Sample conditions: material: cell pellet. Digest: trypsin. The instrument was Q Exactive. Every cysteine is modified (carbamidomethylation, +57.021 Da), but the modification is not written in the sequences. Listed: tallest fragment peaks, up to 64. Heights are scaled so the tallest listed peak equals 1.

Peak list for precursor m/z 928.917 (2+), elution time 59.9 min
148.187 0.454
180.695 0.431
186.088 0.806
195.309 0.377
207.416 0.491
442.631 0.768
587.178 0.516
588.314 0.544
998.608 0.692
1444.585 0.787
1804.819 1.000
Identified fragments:
186.088	b2+
588.314	y5+
Peptide call: NANIDYFGVCDLEGNR
Probability correct: 60%
Other possibilities: another sequence or form (prob. 40%)